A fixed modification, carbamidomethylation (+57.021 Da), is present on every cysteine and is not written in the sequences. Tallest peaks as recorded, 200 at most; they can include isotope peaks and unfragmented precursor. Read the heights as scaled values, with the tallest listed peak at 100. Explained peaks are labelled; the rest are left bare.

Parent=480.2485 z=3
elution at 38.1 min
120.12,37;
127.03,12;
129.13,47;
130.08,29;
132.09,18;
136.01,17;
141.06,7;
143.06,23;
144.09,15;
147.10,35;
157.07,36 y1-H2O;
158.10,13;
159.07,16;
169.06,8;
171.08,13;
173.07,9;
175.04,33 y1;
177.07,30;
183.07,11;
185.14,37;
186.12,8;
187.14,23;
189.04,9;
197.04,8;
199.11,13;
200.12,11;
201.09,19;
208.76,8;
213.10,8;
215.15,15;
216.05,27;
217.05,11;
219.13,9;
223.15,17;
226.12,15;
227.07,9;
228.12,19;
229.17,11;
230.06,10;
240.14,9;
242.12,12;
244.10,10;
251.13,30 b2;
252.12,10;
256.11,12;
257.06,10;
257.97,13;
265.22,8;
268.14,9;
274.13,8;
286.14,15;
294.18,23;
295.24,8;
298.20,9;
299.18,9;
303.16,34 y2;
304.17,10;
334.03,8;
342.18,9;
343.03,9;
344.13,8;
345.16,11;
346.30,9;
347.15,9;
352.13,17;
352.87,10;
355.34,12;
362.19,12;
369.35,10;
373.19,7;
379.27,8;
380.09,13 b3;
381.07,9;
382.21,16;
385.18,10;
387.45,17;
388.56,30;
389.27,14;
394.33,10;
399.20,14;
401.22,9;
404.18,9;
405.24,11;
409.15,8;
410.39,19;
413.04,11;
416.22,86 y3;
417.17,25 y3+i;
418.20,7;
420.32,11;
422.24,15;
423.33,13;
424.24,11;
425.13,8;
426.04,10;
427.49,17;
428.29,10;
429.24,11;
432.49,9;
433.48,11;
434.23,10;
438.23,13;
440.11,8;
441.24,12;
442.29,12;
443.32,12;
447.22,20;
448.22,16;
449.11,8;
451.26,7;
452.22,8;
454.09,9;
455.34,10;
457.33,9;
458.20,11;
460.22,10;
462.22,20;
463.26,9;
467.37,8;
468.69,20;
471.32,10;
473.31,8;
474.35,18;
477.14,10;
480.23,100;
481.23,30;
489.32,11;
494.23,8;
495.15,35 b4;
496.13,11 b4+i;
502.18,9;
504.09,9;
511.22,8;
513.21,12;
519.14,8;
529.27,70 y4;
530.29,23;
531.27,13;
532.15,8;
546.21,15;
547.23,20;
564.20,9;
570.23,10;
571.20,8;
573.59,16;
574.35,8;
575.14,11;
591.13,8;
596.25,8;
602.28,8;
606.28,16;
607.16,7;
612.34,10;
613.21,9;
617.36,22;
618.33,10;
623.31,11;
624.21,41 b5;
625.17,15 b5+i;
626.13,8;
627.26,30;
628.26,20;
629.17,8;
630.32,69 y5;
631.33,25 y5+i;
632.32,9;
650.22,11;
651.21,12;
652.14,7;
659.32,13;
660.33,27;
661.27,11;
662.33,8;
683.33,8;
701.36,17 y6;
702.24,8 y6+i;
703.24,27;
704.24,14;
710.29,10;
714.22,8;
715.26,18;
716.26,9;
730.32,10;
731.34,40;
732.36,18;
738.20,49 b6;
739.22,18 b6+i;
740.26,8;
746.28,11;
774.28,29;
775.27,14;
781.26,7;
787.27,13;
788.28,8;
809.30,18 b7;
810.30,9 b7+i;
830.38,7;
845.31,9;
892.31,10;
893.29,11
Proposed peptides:
1) HLEDENATLLQR 99%
Chemical formula: C60H99N19O22; Mass error: +1.7 ppm; Share of listed intensity explained: 21%; Cleavages seen: 10 of 11; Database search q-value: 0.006; From protein: Uncharacterized protein (A0A913XQA7); Protein's organism: Exaiptasia diaphana; Residues the ladder does not order: H1-L2

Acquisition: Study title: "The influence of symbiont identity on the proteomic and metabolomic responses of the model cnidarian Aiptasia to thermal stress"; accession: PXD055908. Source organism: Exaiptasia diaphana. Host fraction separated from symbionts by centrifugation, freeze-dried; proteins from metabolite-extraction pellet by filter-aided prep (SDC, reduction, alkylation, trypsin), C18 desalting; nanoLC C18 gradient, Orbitrap Fusion Lumos DDA top-20 HCD, ion-trap MS2. Sample details: material: host tissue fraction (symbionts removed). Digestion was done with trypsin. The measurements used Orbitrap Fusion Lumos as the mass spectrometer and HCD for fragmentation. Fragment m/z values are accurate only to about 0.5.